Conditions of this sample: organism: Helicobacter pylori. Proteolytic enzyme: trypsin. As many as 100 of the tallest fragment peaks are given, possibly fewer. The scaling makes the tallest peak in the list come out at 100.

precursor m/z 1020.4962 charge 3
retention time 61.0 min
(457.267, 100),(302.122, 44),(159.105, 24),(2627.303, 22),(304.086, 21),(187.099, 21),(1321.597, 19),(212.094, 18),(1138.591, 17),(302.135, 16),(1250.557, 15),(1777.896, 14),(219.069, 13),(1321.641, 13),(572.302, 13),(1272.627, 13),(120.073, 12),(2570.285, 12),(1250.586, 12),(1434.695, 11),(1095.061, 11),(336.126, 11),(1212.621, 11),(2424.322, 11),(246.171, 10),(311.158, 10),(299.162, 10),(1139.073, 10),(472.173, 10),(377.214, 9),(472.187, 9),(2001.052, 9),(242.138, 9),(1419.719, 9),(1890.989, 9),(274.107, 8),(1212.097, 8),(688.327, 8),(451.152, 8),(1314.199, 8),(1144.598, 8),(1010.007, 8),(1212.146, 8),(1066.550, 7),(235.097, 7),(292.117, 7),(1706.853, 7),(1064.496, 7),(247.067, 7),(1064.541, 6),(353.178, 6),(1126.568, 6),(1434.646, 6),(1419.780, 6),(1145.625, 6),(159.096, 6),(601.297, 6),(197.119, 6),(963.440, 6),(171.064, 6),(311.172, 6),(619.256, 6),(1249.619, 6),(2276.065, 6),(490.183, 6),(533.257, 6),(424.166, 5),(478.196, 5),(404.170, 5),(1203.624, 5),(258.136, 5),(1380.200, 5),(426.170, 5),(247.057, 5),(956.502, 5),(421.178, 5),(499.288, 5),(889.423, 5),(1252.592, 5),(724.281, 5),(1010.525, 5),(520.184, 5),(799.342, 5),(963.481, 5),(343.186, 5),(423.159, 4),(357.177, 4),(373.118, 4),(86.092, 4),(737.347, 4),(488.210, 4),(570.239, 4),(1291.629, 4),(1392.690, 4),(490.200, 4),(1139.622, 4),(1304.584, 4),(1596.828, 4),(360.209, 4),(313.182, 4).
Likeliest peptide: SVDMGFFSGIQLAGETFQSTLRDDPNVK (0.99)
Mods: none
Precursor error: -1.3 ppm
Explained intensity: 22%
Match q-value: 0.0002
Annotation:
2627.30: y24
1138.59: y21++
302.14: b3
1777.90: y16
572.30: y5
2570.29: y23
1095.06: y20++
472.19: b5-H2O
1419.72: y12
1890.99: y17
1212.10: y22++
1144.60: y10
1010.01: y18++
1066.55: y19++
1706.85: y15
1126.57: y10-H2O
311.17: internal PNV
619.26: b6-H2O
1203.62: y22-NH3++
956.50: y8
889.42: y16++
490.20: b5